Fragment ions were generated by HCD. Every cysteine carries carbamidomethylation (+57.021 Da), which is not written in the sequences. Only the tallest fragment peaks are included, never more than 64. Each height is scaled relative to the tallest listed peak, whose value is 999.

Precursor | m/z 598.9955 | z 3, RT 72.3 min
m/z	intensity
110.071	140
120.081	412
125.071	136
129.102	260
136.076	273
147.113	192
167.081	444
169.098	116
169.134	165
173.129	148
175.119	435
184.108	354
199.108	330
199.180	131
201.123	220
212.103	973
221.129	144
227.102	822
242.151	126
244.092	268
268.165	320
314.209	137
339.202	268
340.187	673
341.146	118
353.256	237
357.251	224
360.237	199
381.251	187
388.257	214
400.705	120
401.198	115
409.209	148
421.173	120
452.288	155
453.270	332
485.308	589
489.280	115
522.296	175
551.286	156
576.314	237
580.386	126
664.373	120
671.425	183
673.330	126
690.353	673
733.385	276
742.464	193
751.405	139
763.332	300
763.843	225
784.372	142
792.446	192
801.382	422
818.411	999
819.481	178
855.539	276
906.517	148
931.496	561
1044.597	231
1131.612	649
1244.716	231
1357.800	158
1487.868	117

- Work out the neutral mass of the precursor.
  With 1.00728 as the proton mass, (m/z − 1.00728) × 3 = 1793.965 Da.

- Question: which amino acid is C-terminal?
  Arginine, i.e. R.

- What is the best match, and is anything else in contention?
  PNPELLSLLQNSEGKR (firm, 99%)

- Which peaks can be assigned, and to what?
  internal LS-28 173.129 | y1 175.119 | a2 184.108 | internal PE-28 199.108 | internal LS 201.123 | b2 212.103 | internal PE 227.102 | internal LQ 242.151 | internal LLS 314.209 | internal PEL 340.187 | internal NPE 341.146 | y3 360.237 | y7-18(2+) 400.705 | y7-17(2+) 401.198 | b4-17 421.173 | internal PELL 453.270 | y4 489.280 | b5 551.286 | y5 576.314 | b6 664.373 | y6-17 673.330 | y6 690.353 | b7-18 733.385 | b7 751.405 | y14(2+) 792.446 | y7-17 801.382 | y7 818.411 | y8 931.496 | y9 1044.597 | y10 1131.612 | y11 1244.716 | y12 1357.800